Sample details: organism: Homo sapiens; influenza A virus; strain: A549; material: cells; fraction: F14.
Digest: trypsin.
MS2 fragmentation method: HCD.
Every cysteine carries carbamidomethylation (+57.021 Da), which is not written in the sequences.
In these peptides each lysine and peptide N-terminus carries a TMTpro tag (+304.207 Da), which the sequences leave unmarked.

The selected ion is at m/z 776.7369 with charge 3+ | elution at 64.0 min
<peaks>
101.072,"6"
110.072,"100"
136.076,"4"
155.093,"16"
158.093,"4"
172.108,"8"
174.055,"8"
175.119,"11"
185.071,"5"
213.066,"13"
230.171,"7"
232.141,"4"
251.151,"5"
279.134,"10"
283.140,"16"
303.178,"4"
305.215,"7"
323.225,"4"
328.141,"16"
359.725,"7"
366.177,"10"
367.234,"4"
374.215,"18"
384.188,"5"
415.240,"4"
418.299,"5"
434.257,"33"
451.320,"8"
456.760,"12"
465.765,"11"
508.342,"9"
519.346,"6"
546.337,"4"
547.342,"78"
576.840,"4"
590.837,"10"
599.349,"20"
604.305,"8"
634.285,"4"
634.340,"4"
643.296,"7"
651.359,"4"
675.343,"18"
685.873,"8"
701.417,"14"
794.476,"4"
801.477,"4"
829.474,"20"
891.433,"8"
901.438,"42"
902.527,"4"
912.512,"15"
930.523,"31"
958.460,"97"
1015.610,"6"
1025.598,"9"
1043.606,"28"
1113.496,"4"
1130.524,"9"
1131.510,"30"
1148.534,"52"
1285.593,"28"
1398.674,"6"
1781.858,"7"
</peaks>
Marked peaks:
y1 175.119
y2 232.141
y3 303.178
y4 374.215
y6 604.305
y7 675.343
y9 901.438
y10 958.460
y11 1148.534
y12 1285.593
y12^2+ 643.296
y13 1398.674
y17 1781.858
y17^2+ 891.433
b1 434.257
b2 547.342
b4 701.417
b5 829.474
b6 930.523
b7 1043.606
b8^2+ 590.837
b9^2+ 685.873
y1-NH3 158.093
y11-H2O 1130.524
y11-NH3 1131.510
b6-H2O 912.512
b7-H2O 1025.598
a2 519.346
a5 801.477
a6 902.527
a7 1015.610
LH internal 251.151
PGQ internal 283.140
HW[+3.9949] internal 328.141
PGQT internal 384.188
Q immonium 101.072
H immonium 110.072
whole tag 305.215
Best candidate: ELPGQTLHW[+3.9949]GPEATEAAGR
Posterior probability: 90%
PTMs: oxidation to kynurenine on W9 | Calculated mass: 2327.1831 Da | Precursor error: +2.5 ppm | Bonds covered: 15 of 18 | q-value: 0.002 | Organism: Homo sapiens